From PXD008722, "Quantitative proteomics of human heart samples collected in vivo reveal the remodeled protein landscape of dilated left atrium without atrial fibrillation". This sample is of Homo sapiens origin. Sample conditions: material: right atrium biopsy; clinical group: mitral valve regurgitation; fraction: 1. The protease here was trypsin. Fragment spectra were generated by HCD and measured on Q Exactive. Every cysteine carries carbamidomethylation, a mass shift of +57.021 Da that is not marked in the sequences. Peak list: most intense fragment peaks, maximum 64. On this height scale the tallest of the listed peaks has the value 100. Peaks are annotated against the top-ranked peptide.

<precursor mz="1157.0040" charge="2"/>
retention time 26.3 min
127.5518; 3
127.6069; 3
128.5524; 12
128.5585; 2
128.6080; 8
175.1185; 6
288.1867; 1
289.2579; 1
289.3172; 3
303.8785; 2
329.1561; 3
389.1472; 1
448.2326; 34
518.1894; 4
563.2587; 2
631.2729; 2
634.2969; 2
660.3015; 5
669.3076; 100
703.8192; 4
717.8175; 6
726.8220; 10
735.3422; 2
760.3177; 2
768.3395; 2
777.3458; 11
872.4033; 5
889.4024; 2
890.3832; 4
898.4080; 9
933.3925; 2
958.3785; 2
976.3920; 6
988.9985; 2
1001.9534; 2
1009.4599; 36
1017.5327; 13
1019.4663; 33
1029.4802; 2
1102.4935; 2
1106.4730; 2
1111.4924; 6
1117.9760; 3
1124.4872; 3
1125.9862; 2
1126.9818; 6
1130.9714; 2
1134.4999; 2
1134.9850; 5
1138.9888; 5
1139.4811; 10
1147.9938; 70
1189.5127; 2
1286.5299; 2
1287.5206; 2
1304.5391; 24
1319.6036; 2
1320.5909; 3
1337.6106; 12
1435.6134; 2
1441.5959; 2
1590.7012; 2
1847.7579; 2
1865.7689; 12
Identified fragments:
- 175.12: y1 +R
- 448.23: y3 +LC
- 563.26: y4 +D
- 634.30: y5 +A
- 735.34: y6 +T
- 872.40: y7 +H
- 1009.46: y8 +H
- 1124.49: y9 +D
- 1337.61: y11 +GR
- 669.31: y11++
- 726.82: y12++ +N[Deamidated]
- 777.35: y13++ +T
- 898.41: y15++ +LE
- 1019.47: y17++ +LE
- 389.15: b3 +CDL
- 518.19: b4 +E
- 631.27: b5 +L
- 760.32: b6 +E
- 976.39: b8 +TN[Deamidated]
- 1189.51: b10 +GR
- 1304.54: b11 +D
- 1441.60: b12 +H
- 1865.77: b16
- 933.39: b16++
- 1106.47: y9-H2O
- 1319.60: y11-H2O
- 1320.59: y11-NH3
- 660.30: y11-H2O++
- 1435.61: y12-NH3
- 717.82: y12-H2O++
- 768.34: y13-H2O++
- 889.40: y15-H2O++
- 958.38: b8-H2O
- 1286.53: b11-H2O
- 1287.52: b11-NH3
- 1847.76: b16-H2O
- 1147.99: precursor-H2O++
- 329.16: int N[Deamidated]GR
What it could be:
1) CDLELETN[Deamidated]GRDHHTADLCR: 99%
Modified residues: deamidation on N8
Formula: C91H145N31O36S2
Error: +1.1 ppm
Share of listed intensity explained: 80%
Cleavages seen: 15 of 18
Source protein: Protein-glutamine gamma-glutamyltransferase 2 (TGM2, P21980)